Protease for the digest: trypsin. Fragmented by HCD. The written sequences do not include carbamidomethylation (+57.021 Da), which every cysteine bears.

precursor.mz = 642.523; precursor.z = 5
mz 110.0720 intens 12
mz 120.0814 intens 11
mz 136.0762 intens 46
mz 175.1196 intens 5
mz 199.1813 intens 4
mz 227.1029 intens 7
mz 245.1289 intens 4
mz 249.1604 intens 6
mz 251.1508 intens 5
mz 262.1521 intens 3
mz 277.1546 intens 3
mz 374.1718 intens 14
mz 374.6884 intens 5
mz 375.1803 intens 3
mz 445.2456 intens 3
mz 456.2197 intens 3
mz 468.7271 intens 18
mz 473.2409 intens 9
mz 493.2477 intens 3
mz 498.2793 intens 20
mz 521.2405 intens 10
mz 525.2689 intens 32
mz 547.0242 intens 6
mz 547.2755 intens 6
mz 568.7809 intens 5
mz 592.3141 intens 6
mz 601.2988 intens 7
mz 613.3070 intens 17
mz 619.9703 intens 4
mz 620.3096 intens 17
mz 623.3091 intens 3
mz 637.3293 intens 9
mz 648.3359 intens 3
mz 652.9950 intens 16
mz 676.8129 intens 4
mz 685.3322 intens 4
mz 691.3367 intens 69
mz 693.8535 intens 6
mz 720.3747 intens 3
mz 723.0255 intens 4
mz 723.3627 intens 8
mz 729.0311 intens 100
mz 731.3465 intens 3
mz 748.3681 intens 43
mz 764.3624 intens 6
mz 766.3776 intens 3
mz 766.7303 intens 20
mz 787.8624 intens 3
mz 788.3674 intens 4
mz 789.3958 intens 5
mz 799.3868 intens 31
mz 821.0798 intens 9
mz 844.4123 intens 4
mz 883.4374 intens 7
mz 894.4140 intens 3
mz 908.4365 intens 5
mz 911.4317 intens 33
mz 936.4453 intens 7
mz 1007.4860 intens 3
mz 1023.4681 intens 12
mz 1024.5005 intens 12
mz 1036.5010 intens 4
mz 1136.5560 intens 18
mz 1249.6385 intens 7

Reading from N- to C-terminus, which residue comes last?
Arginine, R.

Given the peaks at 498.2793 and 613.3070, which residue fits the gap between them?
Gap: 115.0277 | Match: aspartate (D) | Residue mass: 115.0269

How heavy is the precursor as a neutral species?
Multiplying (m/z − 1.00728) by 5 gives a neutral mass of 3207.579 Da.

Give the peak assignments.
immonium H = 110.0720 | immonium F = 120.0814 | immonium Y = 136.0762 | y1 = 175.1196 | internal PE = 227.1029 | b2 = 245.1289 | internal YL-CO = 249.1604 | internal IH = 251.1508 | y2 = 262.1521 | internal YL = 277.1546 | b3 = 374.1718 | y7++ = 468.7271 | internal PEFV = 473.2409 | a4 = 493.2477 | y4 = 498.2793 | b4 = 521.2405 | y8++ = 525.2689 | a5 = 592.3141 | internal PEFVQ = 601.2988 | y5 = 613.3070 | y15+++ = 619.9703 | b5 = 620.3096 | y16+++ = 652.9950 | y17+++ = 691.3367 | a6 = 720.3747 | y18+++ = 729.0311 | b6-NH3 = 731.3465 | b6 = 748.3681 | internal PEFVQY = 764.3624 | y19+++ = 766.7303 | y6 = 799.3868 | y20+++ = 821.0798 | a7 = 883.4374 | b7-NH3 = 894.4140 | b7 = 911.4317 | y7 = 936.4453 | b8-NH3 = 1007.4860 | y17++ = 1036.5010

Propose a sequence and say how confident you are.
#1 FPEFVQYLLDVHRPVGM[Oxidation]DIHWDHVSR [probable]

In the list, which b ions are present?
b2, b3, b4, b5, b6 and b7.

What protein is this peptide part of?
Carbohydrate sulfotransferase 8 (CHST8, Q9H2A9), residues 308 to 333.

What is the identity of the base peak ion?
What appears at m/z 729.0311 is y18+++, namely the last 18 residues (LDVHRPVGMDIHWDHVSR), charge 3+.